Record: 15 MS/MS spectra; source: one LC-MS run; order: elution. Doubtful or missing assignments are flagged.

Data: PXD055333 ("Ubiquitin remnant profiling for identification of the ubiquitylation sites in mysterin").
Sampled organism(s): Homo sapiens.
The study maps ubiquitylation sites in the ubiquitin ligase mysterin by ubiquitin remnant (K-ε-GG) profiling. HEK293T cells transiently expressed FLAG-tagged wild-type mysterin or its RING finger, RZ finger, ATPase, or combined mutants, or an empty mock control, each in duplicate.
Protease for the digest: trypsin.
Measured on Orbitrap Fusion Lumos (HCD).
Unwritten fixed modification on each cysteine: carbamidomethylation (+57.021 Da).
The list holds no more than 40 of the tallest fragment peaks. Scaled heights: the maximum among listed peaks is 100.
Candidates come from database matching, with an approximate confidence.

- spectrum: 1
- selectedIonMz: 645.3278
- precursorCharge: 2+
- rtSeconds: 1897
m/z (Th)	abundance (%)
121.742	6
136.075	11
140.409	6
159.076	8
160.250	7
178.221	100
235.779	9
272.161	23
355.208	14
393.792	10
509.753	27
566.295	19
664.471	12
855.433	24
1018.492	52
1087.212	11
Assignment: TGIYEEK[+114.0429]HAK, probability 85% / something unlisted, probability 15%
Peak annotations: {"136.075": "imm. Y", "159.076": "b2", "272.161": "b3", "355.208": "y3", "509.753": "y7^2", "566.295": "y8^2", "855.433": "y6", "1018.492": "y7"}

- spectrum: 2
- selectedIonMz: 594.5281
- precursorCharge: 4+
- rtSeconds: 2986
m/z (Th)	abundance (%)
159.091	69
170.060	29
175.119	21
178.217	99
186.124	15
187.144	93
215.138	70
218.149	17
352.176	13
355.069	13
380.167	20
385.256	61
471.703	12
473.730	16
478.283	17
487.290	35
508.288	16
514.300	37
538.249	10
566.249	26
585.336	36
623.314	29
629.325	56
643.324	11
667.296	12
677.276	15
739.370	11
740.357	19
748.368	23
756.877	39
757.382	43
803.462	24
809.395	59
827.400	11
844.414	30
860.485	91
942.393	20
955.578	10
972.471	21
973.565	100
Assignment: WCDCKLPNSK[+114.0429]QSQDEPLR, probability 80% / WCDCK[+114.0429]LPNSKQSQDEPLR, probability 10%
These differ only in where the modification sits.
Peak annotations under the best match: {"159.091": "imm. W", "175.119": "y1", "385.256": "y3", "471.703": "b7-H2O^2", "514.300": "y4", "629.325": "y5", "739.370": "y6-H2O", "740.357": "y6-NH3", "748.368": "y12-NH3^2", "756.877": "y12^2", "757.382": "y6", "827.400": "y7-NH3", "844.414": "y7", "942.393": "b7-H2O", "972.471": "y8"}

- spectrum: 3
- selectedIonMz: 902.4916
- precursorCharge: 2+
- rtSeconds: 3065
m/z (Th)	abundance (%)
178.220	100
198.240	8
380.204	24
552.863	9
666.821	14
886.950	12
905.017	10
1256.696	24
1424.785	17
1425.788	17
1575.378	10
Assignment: K[+114.0429]HPAPPPSNYEILVK, probability 60% / something unlisted, probability 40%
Peak annotations: {"380.204": "b2", "666.821": "b11^2", "1256.696": "y11", "1424.785": "y13", "1425.788": "y13 M+1"}

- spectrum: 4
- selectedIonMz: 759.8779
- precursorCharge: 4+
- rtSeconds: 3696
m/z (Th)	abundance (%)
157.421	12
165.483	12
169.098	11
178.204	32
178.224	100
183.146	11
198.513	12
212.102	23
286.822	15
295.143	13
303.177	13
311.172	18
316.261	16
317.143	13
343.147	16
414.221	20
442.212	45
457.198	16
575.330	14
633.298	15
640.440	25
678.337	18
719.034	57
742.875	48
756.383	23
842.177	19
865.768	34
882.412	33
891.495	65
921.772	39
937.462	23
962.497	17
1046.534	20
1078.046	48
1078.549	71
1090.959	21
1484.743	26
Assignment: MPNVPNTQPAIM[+15.9949]K[+114.0429]PTEEHPAYTQIAK, probability 60% / something unlisted, probability 40%
Peak annotations: {"311.172": "int(PNV)", "343.147": "b3", "442.212": "b4", "719.034": "y18^3", "742.875": "y13^2", "865.768": "y22^3", "882.412": "b8", "891.495": "y8", "937.462": "y15^2", "1078.046": "y18^2", "1078.549": "y18^2 M+1", "1484.743": "y13"}

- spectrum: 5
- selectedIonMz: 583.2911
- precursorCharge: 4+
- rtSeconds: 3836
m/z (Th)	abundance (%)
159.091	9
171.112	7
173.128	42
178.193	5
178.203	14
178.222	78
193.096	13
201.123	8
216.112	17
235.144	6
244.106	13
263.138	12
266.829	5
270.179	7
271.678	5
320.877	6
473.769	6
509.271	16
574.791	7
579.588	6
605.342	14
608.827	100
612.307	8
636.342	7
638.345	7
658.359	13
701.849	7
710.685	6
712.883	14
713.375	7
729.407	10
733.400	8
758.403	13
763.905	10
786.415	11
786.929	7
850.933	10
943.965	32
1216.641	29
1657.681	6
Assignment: SIGWGEEFSLSK[+114.0429]HPQGTEVK, probability 90%
Peak annotations: {"159.091": "imm. W", "173.128": "a2", "201.123": "b2", "710.685": "y18^3", "712.883": "y12^2", "758.403": "y7", "786.415": "y13^2", "850.933": "y14^2", "943.965": "y16^2"}

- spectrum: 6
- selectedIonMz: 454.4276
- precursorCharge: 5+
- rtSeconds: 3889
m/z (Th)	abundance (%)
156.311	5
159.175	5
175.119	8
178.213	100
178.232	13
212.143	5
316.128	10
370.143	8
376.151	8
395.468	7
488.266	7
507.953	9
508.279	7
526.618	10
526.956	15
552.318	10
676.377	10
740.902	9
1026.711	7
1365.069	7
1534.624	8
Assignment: WEPYDPEK[+114.0429]KWDKYTIR, probability 35% / WEPYDPEKK[+114.0429]WDKYTIR, probability 30% / WEPYDPEKKWDK[+114.0429]YTIR, probability 20%
These differ only in where the modification sits.
Peak annotations under the best match: {"175.119": "y1", "316.128": "b2", "376.151": "int(PYD)", "526.618": "y11^3", "526.956": "y11^3 M+1", "552.318": "y4", "676.377": "y9^2", "740.902": "y10^2"}

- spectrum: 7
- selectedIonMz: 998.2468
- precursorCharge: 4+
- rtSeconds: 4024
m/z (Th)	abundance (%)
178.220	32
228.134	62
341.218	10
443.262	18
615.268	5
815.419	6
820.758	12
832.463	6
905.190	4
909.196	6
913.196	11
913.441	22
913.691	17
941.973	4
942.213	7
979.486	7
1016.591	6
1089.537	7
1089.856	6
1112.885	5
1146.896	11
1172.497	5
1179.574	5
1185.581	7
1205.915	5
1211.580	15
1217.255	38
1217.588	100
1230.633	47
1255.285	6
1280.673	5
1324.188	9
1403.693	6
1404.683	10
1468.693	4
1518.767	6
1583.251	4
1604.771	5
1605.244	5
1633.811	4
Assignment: LNIPDTATETQCSVPIQCTDKTDKQEALFK[+114.0429]PQAK, probability 60% / something unlisted, probability 40%
Peak annotations: {"228.134": "b2", "341.218": "b3", "443.262": "y4", "820.758": "y20^3", "832.463": "y6", "913.196": "y31^4", "913.441": "y31^4 M+1", "913.691": "y31^4 M+2", "1016.591": "y8", "1112.885": "y28^3", "1217.255": "y31^3", "1217.588": "y31^3 M+1", "1230.633": "y20^2", "1403.693": "y23^2"}

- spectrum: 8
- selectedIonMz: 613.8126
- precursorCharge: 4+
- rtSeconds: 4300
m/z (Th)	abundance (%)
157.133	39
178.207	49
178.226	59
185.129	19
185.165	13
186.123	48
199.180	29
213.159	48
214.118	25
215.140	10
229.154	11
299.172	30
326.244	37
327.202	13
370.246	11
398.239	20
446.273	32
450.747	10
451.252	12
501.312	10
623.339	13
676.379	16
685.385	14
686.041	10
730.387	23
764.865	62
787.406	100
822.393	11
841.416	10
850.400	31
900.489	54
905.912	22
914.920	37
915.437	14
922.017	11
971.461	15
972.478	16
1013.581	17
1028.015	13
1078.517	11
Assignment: AINVLLEGNPDTHSWEMVGK[+114.0429]K, probability 65% / AINVLLEGNPDTHSWEMVGKK[+114.0429], probability 30%
These differ only in where the modification sits.
Peak annotations under the best match: {"157.133": "a2", "185.129": "b2", "185.165": "int(VL-CO)", "186.123": "int(NV-CO)", "213.159": "int(VL)", "214.118": "int(NV)", "299.172": "b3", "326.244": "int(VLL)", "327.202": "int(INV)", "370.246": "a4", "398.239": "b4", "446.273": "y3", "676.379": "y5", "764.865": "y12^2", "787.406": "y6-H2O", "850.400": "y14^2", "905.912": "y15-H2O^2", "914.920": "y15^2", "971.461": "y16^2"}

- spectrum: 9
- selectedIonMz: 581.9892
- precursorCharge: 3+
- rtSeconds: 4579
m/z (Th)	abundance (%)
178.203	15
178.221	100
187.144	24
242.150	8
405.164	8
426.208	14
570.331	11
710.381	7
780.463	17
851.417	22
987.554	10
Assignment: LK[+114.0429]DVPLLPSLDYEK, probability 60% / something unlisted, probability 40%
Peak annotations: {"426.208": "y7^2", "570.331": "b4", "780.463": "b6", "851.417": "y7"}

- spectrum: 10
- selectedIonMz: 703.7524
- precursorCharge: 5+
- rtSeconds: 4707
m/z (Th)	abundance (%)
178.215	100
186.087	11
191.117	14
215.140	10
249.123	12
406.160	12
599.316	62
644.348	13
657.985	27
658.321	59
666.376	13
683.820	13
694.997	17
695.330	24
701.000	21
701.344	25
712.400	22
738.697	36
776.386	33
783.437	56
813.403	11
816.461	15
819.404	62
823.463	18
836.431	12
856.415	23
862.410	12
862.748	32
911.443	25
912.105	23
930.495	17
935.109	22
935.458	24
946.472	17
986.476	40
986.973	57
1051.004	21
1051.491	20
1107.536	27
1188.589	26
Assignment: K[+114.0429]ENIIAFEEIIEPYRLHEDDKEQDIADK, probability 90%
Peak annotations: {"406.160": "int(FEE)", "599.316": "b4", "657.985": "y16^3", "658.321": "y16^3 M+1", "701.000": "y17^3", "712.400": "b5", "738.697": "y18^3", "776.386": "y19^3", "783.437": "b6", "819.404": "y20^3", "856.415": "y14^2", "862.410": "y21^3", "862.748": "y21^3 M+1", "911.443": "y22^3", "930.495": "b7", "935.109": "y23^3", "986.476": "y16^2", "986.973": "y16^2 M+1", "1051.004": "y17^2", "1107.536": "y18^2", "1188.589": "b9"}

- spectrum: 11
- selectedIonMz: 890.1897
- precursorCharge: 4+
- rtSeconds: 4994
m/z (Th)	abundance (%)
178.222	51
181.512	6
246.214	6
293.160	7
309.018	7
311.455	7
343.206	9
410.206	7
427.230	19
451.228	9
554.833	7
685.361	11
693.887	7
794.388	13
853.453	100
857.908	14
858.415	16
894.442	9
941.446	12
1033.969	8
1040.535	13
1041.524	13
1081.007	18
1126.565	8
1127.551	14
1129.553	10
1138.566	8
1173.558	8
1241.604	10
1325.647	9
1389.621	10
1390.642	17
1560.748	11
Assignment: SSPHASLGGFPVEK[+114.0429]YMDVSGLASSSVPANEVPAR, probability 60% / something unlisted, probability 40%
Peak annotations: {"343.206": "y3", "427.230": "y8^2", "685.361": "y6", "794.388": "b9", "853.453": "y8", "941.446": "b10", "1081.007": "b20^2", "1126.565": "y11"}

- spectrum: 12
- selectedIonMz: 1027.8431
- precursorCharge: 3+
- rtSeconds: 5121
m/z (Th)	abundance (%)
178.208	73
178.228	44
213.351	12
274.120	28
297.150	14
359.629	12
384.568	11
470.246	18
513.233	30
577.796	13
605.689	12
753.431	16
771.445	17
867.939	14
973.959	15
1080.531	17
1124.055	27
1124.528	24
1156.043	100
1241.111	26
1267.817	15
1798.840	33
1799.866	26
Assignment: LCLTLGIPQATDPDK[+114.0429]TYELTTDNM[+15.9949]LK, probability 60% / something unlisted, probability 40%
Peak annotations: {"274.120": "b2", "470.246": "b4-H2O", "513.233": "int(PQATD)", "753.431": "b7-H2O", "771.445": "b7", "1080.531": "y9", "1156.043": "y19^2", "1241.111": "y21^2", "1798.840": "y14"}

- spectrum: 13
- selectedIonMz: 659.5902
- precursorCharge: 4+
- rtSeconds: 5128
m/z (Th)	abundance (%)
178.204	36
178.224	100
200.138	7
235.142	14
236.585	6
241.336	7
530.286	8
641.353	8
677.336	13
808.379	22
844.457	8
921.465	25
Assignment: VYAFLHIPVQSASDSVLMEMK[+114.0429]R, probability 60% / something unlisted, probability 40%
Peak annotations: {"235.142": "a2", "530.286": "y3-H2O", "677.336": "y4", "808.379": "y5", "844.457": "b7", "921.465": "y6"}

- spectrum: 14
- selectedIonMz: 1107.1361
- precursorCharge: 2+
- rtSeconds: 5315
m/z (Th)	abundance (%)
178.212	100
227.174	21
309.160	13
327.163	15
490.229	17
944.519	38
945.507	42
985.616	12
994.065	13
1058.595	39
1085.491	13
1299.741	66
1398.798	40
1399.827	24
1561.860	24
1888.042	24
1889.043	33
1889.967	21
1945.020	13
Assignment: LLVPTQYVGAIIGK[+114.0429]EGATIR, probability 90%
Peak annotations: {"227.174": "b2", "327.163": "int(PTQ)", "490.229": "int(PTQY)", "944.519": "y17^2", "945.507": "y8", "994.065": "y18^2", "1058.595": "y9", "1299.741": "y12", "1398.798": "y13", "1561.860": "y14", "1888.042": "y17", "1889.043": "y17 M+1"}

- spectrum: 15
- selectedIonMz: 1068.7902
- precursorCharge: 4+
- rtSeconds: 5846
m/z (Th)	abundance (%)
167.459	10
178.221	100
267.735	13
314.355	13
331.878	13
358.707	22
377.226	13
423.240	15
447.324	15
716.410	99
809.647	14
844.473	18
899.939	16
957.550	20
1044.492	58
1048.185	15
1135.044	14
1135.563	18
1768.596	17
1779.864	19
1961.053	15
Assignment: NHDHQEIAVPVANLK[+114.0429]LSCQPMLSLDDFQLQPPVTFR, probability 60% / something unlisted, probability 40%
Peak annotations: {"358.707": "y6^2", "423.240": "y3", "716.410": "y6", "844.473": "y7", "957.550": "y8", "1044.492": "b9", "1135.044": "b19^2"}